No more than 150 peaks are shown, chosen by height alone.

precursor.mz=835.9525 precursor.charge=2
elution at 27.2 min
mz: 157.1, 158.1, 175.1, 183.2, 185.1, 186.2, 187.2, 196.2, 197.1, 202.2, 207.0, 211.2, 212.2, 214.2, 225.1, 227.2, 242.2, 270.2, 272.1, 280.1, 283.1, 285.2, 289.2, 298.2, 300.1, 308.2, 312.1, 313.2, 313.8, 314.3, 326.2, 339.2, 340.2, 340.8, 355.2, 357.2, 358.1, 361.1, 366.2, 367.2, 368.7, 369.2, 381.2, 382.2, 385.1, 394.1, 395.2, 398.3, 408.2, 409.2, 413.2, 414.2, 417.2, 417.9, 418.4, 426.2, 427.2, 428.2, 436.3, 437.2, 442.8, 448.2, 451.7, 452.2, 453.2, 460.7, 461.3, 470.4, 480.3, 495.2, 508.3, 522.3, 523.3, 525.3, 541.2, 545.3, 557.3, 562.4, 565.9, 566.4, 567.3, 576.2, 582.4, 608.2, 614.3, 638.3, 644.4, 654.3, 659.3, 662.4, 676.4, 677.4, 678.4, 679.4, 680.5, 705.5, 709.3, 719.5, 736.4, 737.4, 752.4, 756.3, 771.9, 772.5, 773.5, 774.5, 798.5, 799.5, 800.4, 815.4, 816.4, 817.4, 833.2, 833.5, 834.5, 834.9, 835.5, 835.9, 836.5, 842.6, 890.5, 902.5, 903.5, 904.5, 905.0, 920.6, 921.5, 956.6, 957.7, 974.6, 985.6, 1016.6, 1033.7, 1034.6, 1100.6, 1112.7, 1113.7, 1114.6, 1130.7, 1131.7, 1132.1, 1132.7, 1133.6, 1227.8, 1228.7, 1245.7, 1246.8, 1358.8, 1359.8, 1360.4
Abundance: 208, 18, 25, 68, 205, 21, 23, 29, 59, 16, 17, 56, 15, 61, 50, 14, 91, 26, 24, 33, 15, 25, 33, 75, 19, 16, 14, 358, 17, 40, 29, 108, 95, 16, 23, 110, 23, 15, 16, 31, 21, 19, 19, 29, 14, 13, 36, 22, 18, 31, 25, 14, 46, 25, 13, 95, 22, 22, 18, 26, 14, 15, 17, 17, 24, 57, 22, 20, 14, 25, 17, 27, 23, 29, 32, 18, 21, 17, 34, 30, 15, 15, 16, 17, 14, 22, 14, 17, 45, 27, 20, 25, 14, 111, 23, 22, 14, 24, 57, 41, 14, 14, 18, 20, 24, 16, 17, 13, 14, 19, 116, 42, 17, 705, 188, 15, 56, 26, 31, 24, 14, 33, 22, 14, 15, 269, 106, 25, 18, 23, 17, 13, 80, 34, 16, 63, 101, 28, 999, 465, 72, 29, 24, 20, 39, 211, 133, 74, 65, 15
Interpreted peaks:
175.1,y_1 +R
289.2,y_2 +N
426.2,y_3 +H
525.3,y_4 +V
679.4,y_6 +PG
736.4,y_7 +G
833.5,y_8 +P
920.6,y_9 +S
1033.7,y_10 +L
1130.7,y_11 +P
565.9,y_11²⁺
1358.8,y_13 +ID
185.1,b_2 +AL
313.2,b_3 +Q
638.3,b_6 +IDP
662.4,y_6-NH3
719.5,y_7-NH3
816.4,y_8-NH3
902.5,y_9-H2O
1112.7,y_11-H2O
1113.7,y_11-NH3
974.6,b_10-H2O
285.2,a_3
398.3,a_4
157.1,a_2 or y_1-H2O
1245.7,y_12 or b_13
427.2,y_3+i
680.5,y_6+i
817.4,y_8-NH3+i
834.5,y_8+i
921.5,y_9+i
1034.6,y_10+i
1114.6,y_11-NH3+i
1131.7,y_11+i
1359.8,y_13+i
Shortlist:
* ALQIDPLSPGPGVHNR (99%)
Calculated mass: 1669.8900 Da
Precursor mass error: +0.3 ppm
Bond coverage: 12 of 15
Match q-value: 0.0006
Measured neutral mass: 1669.890 Da
Residues whose order the peaks leave open: A1-L2, I4-D5, P11-G12

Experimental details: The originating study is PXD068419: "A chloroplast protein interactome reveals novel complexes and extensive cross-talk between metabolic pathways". The biological source of the sample is Chlamydomonas reinhardtii. Conditions of this sample: material: cells; genotype: expressing Venus-3xFLAG-tagged chloroplast protein; treatment: anti-FLAG affinity purification; medium: TP medium, air bubbling, 150 umol photons m-2 s-1 light; extract: FLAG pull-down eluate, in-gel tryptic digest. Proteins were subjected to digestion with trypsin. Instrument for these spectra: Orbitrap Fusion Lumos. Fragments were measured at unit resolution, so match them within 0.5 m/z.